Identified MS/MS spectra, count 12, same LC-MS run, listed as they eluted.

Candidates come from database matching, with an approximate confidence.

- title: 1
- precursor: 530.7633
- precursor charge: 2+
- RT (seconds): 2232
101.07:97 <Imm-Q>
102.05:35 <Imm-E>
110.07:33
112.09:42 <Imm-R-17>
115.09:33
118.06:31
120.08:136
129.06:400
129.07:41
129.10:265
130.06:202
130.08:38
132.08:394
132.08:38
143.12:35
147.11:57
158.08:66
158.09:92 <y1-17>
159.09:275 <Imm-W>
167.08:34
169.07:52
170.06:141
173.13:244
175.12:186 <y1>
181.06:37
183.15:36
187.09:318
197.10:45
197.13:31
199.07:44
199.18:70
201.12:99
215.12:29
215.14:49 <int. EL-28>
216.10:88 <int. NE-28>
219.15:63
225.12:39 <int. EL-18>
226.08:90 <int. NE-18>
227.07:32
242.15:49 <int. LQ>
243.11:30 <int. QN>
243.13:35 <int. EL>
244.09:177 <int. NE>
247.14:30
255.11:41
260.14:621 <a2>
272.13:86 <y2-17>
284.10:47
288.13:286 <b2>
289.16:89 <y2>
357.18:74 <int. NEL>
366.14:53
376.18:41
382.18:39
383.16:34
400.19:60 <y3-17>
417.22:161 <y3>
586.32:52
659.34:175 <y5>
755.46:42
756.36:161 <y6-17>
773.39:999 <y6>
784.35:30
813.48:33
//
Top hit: TWNELQNR (confident, 99%)
Modified residues: none; Monoisotopic mass: 1059.5098 Da; Precursor mass error: +2.2 ppm; Backbone bonds with an ion: 5 of 7; Observed mass: 1059.512 Da

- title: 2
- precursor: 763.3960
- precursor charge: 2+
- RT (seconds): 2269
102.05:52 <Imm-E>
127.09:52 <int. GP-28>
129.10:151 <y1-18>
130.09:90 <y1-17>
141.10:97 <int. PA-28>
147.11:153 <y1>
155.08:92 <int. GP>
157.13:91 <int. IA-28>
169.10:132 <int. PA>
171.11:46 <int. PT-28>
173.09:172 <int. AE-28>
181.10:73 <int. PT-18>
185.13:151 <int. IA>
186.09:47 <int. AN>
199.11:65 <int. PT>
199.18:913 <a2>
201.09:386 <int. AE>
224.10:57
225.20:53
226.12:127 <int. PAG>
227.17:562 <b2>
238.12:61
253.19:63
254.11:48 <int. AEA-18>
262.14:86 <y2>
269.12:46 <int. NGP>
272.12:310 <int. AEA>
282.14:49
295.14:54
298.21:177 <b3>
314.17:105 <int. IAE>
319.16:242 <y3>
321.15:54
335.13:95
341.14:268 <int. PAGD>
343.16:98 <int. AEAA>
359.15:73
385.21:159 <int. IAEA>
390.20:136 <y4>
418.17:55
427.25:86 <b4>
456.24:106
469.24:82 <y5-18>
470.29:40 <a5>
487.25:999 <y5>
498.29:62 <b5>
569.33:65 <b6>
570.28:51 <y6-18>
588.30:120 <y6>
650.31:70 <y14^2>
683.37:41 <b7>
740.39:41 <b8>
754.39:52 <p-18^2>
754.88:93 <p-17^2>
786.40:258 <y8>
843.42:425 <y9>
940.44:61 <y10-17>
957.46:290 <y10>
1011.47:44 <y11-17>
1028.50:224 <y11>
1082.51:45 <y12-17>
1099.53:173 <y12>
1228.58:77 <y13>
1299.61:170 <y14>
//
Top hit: IIAEAANGPTTPAGDK (confident, 99%)
Modified residues: none; Monoisotopic mass: 1524.7784 Da; Precursor mass error: -0.6 ppm; Backbone bonds with an ion: 13 of 15; Observed mass: 1524.777 Da

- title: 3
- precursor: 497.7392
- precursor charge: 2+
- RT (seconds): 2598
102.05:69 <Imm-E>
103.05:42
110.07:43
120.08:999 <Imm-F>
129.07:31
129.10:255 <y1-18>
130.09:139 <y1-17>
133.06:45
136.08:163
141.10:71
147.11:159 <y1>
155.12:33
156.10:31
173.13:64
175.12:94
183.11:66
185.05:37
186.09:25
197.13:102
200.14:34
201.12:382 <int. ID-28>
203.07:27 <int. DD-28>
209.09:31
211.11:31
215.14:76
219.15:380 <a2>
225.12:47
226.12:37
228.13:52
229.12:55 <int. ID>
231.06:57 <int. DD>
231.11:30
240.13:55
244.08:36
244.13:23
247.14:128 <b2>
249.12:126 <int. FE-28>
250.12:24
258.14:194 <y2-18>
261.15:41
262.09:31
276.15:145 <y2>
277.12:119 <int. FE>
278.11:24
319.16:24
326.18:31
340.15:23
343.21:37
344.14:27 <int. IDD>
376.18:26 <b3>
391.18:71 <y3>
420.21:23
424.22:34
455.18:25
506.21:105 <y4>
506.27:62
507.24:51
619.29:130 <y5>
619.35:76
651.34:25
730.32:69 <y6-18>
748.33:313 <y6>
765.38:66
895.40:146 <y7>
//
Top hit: VFEIDDEK (confident, 99%)
Modified residues: none; Monoisotopic mass: 993.4655 Da; Precursor mass error: -1.7 ppm; Backbone bonds with an ion: 7 of 7; Observed mass: 993.464 Da

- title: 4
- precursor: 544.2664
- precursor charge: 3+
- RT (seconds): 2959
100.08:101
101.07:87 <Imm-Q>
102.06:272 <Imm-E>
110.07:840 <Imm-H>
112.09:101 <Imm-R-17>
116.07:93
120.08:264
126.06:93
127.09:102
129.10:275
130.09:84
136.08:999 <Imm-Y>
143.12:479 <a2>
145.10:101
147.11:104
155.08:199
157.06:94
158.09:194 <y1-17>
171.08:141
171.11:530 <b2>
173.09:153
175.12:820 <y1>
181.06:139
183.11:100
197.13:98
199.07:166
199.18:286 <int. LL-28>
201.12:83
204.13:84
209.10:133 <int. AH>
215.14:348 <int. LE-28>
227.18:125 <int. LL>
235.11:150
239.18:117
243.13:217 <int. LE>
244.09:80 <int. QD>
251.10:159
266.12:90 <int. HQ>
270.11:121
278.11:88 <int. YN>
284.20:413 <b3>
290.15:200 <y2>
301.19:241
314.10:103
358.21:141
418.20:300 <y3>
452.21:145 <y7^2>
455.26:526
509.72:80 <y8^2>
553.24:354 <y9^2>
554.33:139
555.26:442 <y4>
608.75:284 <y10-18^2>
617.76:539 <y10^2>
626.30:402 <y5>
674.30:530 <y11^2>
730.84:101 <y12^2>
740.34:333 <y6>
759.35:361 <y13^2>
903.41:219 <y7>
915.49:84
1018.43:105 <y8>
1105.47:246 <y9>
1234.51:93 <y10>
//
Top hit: LGLLESDYNAHQDR (confident, 99%)
Modified residues: none; Monoisotopic mass: 1629.7747 Da; Precursor mass error: +1.6 ppm; Backbone bonds with an ion: 13 of 13; Observed mass: 1629.777 Da

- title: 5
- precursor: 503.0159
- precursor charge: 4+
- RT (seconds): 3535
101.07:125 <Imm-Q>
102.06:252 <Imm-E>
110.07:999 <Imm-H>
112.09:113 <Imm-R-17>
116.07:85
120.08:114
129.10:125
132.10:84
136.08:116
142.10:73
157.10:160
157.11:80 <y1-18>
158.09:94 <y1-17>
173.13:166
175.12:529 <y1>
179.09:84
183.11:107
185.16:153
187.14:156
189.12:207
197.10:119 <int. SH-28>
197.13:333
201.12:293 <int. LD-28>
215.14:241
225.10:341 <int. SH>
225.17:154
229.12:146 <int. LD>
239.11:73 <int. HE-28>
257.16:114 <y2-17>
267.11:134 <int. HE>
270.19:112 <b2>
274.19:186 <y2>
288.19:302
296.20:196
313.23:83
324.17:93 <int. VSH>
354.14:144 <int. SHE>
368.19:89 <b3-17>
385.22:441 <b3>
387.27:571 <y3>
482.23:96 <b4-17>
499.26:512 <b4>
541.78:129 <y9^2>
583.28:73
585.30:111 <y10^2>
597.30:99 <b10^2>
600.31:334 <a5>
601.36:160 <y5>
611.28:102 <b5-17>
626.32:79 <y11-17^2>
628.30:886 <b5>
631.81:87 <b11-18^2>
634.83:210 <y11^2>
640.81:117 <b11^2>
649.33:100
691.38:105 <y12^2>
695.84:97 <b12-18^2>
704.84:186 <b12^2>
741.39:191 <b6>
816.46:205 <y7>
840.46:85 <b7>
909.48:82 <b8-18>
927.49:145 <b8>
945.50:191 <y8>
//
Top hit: RLDNELVSHESQVDLVR (confident, 99%)
Modified residues: none; Monoisotopic mass: 2008.0338 Da; Precursor mass error: +0.4 ppm; Backbone bonds with an ion: 14 of 16; Observed mass: 2008.034 Da

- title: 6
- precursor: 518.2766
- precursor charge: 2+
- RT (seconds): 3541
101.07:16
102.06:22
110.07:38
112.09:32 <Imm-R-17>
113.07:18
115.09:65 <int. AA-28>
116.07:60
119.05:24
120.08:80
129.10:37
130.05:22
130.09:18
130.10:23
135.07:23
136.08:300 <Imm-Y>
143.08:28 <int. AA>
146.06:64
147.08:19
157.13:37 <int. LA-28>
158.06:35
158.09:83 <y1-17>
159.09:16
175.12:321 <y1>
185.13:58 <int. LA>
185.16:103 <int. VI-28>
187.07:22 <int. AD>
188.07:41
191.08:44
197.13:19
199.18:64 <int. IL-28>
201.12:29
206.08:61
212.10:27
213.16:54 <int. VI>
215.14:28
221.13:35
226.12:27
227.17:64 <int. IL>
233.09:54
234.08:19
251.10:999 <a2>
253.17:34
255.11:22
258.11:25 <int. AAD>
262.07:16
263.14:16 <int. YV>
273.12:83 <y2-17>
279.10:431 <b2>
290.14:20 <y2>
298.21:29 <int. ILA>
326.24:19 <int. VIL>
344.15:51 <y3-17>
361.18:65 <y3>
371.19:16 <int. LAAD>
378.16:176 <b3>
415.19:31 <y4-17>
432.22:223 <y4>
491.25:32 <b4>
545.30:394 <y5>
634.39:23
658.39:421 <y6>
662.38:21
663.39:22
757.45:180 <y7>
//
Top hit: DYVILAADR (confident, 99%)
Modified residues: none; Monoisotopic mass: 1034.5397 Da; Precursor mass error: -1.0 ppm; Backbone bonds with an ion: 7 of 8; Observed mass: 1034.539 Da

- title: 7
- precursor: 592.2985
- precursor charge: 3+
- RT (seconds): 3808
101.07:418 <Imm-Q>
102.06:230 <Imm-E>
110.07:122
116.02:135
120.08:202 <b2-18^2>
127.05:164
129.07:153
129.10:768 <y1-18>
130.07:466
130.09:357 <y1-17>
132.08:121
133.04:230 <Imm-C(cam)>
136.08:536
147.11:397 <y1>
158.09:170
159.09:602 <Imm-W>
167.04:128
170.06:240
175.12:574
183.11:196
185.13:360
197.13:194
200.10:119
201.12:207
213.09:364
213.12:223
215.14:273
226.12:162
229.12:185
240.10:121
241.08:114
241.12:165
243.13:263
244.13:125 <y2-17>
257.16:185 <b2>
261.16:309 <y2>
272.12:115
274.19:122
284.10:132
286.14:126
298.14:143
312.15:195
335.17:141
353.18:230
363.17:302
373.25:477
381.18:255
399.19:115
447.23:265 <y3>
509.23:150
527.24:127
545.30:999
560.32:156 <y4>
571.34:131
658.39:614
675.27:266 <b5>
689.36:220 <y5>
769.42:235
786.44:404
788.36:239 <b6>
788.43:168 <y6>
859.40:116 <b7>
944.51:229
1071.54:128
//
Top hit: KQEEC(cam)LAQVEIWNK (confident, 99%)
Modified residues: carbamidomethylation on C5; Monoisotopic mass: 1773.8720 Da; Precursor mass error: +1.0 ppm; Backbone bonds with an ion: 10 of 13; Observed mass: 1773.874 Da

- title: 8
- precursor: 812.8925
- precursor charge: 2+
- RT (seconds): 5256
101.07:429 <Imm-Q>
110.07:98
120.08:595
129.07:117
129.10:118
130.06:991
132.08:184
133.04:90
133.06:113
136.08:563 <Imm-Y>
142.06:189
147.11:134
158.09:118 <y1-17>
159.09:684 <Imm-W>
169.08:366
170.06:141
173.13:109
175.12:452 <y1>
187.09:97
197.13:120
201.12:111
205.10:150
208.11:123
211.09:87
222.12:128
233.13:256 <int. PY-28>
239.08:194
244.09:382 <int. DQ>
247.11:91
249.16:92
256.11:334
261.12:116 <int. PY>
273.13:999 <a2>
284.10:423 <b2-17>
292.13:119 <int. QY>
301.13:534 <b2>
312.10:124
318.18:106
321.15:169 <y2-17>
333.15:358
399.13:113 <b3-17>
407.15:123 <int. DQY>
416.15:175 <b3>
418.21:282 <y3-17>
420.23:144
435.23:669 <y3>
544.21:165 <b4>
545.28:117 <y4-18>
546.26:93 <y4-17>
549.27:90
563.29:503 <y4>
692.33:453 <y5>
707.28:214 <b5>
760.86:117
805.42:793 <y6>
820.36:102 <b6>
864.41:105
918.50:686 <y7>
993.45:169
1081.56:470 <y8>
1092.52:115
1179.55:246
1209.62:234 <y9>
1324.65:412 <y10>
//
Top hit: NWDQYILEQPYR (confident, 99%)
Modified residues: none; Monoisotopic mass: 1623.7682 Da; Precursor mass error: +1.4 ppm; Backbone bonds with an ion: 9 of 11; Observed mass: 1623.770 Da

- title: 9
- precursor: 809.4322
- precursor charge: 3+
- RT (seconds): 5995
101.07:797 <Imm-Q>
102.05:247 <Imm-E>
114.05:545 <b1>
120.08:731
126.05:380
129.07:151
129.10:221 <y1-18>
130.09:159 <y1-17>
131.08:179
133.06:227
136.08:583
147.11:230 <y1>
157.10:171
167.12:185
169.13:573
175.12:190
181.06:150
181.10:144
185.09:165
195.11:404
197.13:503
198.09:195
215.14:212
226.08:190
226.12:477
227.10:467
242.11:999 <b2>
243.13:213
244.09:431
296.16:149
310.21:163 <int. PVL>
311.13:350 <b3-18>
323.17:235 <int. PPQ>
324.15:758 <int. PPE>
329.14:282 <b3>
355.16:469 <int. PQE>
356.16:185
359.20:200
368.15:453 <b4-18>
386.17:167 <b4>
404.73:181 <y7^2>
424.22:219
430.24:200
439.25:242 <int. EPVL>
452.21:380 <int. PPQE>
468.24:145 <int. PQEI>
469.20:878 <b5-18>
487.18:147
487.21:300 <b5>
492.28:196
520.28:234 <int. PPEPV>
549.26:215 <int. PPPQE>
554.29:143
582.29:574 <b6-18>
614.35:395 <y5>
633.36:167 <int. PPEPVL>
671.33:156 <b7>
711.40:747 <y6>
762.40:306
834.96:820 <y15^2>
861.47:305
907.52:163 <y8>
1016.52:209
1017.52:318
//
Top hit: (ac)-AQSGTIASPPEPVLEVPPPQEIK (confident, 99%)
Modified residues: acetylation on the N-terminus; Monoisotopic mass: 2425.2741 Da; Precursor mass error: +0.3 ppm; Backbone bonds with an ion: 12 of 22; Observed mass: 2425.275 Da
Further peaks fit a co-eluting peptide: DQNEIYYLFAPSR, charge 2, m/z 808.39; its peaks: y1 175.12, b2 244.09, y3 359.20, y4 430.24, b4 487.18, y8 1016.52

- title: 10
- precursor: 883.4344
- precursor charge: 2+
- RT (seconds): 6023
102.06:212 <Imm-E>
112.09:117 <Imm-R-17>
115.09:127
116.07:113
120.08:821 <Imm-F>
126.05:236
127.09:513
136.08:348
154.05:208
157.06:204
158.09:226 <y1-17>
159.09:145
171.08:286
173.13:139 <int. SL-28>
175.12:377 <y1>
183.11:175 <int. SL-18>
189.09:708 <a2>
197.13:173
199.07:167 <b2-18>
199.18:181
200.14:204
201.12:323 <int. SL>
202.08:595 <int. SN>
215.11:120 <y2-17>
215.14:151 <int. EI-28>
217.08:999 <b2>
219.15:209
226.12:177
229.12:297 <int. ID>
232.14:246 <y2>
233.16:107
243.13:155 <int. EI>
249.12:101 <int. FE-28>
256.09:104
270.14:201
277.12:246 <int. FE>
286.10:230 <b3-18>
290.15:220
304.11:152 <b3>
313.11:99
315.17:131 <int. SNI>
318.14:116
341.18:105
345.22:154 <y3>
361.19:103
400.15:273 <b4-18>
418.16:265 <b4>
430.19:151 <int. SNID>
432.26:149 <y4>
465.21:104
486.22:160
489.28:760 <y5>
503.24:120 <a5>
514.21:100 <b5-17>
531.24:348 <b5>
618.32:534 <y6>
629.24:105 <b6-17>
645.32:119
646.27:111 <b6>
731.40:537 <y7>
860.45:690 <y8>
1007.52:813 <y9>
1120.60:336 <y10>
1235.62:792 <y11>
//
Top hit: SESNIDLFEIEGSLGR (confident, 99%)
Modified residues: none; Monoisotopic mass: 1764.8530 Da; Precursor mass error: +0.7 ppm; Backbone bonds with an ion: 14 of 15; Observed mass: 1764.854 Da

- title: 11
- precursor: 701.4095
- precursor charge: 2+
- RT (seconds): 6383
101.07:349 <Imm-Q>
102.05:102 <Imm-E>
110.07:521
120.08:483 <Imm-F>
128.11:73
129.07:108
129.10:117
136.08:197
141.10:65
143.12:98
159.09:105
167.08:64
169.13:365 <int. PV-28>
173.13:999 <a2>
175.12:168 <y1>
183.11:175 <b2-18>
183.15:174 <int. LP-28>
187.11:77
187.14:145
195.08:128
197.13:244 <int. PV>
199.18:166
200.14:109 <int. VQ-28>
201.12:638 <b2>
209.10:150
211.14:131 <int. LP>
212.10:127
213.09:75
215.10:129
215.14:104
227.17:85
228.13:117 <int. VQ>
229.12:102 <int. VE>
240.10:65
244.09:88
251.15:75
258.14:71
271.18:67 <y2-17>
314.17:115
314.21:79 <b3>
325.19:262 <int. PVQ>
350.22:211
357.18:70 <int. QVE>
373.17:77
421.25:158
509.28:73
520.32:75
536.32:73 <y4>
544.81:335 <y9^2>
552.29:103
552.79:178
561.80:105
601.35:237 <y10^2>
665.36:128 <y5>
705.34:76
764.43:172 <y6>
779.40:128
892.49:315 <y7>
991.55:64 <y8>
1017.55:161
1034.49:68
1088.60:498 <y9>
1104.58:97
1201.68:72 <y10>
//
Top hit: TVLPVQVETFIR (confident, 99%)
Modified residues: none; Monoisotopic mass: 1400.8028 Da; Precursor mass error: +1.2 ppm; Backbone bonds with an ion: 8 of 11; Observed mass: 1400.804 Da

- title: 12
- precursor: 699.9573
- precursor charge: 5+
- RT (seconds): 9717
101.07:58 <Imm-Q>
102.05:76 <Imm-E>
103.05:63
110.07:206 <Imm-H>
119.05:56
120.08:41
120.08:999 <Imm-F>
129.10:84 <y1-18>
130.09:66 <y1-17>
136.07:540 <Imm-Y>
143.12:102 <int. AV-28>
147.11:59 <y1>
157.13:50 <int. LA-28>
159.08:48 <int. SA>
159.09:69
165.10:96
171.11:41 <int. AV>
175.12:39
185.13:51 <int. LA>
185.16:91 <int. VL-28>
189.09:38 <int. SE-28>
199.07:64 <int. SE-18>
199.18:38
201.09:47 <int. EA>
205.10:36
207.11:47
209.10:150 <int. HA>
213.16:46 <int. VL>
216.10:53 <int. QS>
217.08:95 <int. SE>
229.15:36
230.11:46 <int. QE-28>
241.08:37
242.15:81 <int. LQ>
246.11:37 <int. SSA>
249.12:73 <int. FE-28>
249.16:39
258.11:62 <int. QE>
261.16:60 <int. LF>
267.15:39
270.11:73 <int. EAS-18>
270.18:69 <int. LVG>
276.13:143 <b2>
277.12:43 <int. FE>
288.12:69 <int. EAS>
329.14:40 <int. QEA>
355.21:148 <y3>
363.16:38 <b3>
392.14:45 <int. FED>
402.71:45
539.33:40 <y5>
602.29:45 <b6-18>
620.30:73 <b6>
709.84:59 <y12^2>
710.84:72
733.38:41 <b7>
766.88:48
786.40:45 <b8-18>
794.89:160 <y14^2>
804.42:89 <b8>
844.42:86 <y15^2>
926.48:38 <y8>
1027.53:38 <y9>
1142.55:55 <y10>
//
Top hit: FQSSAVLALQEASEAYLVGLFEDTNLC(cam)AIHAK (probable, 90%)
Modified residues: carbamidomethylation on C27; Monoisotopic mass: 3494.7392 Da; Precursor mass error: +3.1 ppm; Backbone bonds with an ion: 14 of 31; Observed mass: 3494.750 Da

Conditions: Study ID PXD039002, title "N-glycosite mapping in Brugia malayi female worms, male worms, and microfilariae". The sample comes from Brugia malayi. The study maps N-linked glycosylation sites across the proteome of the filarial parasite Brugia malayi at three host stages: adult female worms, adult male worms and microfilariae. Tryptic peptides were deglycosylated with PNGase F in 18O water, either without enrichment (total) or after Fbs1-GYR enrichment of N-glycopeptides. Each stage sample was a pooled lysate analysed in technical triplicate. Enzyme used for proteolysis: trypsin. Fragmentation by HCD; spectra measured on Q Exactive.